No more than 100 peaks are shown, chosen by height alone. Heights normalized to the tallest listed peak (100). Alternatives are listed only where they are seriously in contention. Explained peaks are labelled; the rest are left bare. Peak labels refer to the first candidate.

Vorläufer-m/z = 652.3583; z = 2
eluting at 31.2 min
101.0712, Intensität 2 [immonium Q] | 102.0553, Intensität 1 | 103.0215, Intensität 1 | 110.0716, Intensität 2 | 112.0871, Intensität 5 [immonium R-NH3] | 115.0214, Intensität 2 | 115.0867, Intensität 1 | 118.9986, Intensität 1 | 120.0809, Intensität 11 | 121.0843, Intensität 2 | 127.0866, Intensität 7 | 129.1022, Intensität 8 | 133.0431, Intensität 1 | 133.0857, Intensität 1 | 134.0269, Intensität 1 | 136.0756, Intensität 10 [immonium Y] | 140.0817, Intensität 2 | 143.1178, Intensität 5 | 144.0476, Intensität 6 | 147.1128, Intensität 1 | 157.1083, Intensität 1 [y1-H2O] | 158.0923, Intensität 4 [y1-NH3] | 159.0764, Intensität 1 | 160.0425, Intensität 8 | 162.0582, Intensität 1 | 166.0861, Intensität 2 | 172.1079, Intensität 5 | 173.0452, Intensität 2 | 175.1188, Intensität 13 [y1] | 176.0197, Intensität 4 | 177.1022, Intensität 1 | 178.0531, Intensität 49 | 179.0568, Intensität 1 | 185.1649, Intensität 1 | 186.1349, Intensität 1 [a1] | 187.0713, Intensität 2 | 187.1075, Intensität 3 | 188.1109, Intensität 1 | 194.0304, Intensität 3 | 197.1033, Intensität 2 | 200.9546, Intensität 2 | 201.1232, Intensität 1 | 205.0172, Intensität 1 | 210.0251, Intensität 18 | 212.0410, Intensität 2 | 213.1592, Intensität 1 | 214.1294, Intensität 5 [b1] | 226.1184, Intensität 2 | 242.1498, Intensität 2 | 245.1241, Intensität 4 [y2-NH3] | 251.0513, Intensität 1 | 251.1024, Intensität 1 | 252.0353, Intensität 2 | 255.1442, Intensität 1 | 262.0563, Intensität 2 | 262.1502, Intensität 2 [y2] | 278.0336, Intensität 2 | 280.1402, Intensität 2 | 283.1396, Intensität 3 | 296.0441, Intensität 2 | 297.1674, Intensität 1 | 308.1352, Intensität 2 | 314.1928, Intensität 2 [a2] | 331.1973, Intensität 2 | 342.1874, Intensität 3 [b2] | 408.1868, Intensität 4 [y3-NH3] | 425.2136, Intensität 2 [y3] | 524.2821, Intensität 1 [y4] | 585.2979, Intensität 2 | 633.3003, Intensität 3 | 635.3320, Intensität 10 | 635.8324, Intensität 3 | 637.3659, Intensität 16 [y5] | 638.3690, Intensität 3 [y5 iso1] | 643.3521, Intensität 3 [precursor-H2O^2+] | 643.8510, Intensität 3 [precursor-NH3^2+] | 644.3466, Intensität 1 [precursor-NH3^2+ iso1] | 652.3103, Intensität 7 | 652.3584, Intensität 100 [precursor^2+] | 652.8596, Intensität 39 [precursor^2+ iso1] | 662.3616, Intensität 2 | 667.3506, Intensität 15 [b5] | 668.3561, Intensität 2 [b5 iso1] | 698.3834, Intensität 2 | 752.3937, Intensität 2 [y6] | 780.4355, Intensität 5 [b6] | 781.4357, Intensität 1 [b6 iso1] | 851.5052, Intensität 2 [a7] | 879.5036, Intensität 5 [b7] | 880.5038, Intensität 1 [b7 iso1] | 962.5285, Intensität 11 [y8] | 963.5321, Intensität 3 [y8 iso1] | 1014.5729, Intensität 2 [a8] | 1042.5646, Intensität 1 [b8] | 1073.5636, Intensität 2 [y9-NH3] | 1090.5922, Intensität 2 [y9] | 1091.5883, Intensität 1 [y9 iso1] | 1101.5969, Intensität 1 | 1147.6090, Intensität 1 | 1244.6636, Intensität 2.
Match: [+57.0215]-RQPLDLVYSR (0.85)
PTMs: carbamidomethylation on the N-terminus
Chemical formula: C57H94N18O17
Theoretical neutral mass: 1302.7044 Da
Precursor error: -1.8 ppm
Explained intensity: 56%
Bonds covered: 8 of 9
Precursor neutral mass: 1302.702 Da
Residues whose order the peaks leave open: P3-L4

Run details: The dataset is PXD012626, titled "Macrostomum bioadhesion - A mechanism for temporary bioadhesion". The biological material was derived from Macrostomum lignano. Recorded for this sample: strain: DV1; material: adhesive footprints. Enzyme: trypsin. Peptides were fragmented with HCD and the spectra were recorded on Q Exactive.